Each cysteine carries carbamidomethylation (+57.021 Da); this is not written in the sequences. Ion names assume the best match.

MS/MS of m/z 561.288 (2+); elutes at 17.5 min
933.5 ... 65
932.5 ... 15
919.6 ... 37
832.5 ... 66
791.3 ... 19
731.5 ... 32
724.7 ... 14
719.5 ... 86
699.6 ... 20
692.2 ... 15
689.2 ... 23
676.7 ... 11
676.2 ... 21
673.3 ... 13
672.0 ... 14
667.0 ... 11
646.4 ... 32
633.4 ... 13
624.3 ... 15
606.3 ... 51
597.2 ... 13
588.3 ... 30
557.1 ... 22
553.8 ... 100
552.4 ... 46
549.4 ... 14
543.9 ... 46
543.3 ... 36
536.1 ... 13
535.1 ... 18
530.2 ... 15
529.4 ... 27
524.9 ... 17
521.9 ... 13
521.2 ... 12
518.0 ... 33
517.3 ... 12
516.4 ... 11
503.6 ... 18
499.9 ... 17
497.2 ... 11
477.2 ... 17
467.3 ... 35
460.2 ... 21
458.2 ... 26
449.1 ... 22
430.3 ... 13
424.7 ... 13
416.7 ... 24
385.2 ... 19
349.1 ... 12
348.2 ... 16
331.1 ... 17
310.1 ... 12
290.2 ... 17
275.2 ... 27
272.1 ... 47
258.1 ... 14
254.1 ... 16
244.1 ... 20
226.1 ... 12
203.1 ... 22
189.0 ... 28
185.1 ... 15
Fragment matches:
  185.1 b(2)-18
  203.1 b(2)
  272.1 b(3)-18
  275.2 y(2)
  290.2 b(3)
  385.2 b(4)-18
  416.7 y(7)(2+)
  460.2 y(4)-17 or y(8)(2+)
  477.2 y(4)
  516.4 b(5)
  552.4 prec-18(2+)
  606.3 y(5)
  719.5 y(6)
  832.5 y(7)
  919.6 y(8)
Likeliest peptide: DSSLLESDKK
Match probability: 99%
Modifications: none
Elemental formula: C46H80N12O20
Monoisotopic mass: 1120.5612 Da
Bond coverage: 6 of 9
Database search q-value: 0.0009
Protein match: Nuclear valosin-containing protein-like (Nvl, Q9DBY8)
Protein positions: 208-217
Precursor neutral mass: 1120.561 Da

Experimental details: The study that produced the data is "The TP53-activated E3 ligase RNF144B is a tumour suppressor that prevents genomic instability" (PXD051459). organism=Mus musculus. Protein cleavage by trypsin. Acquired on Orbitrap Eclipse with HCD. The fragment scans are low resolution (about ±0.5 m/z).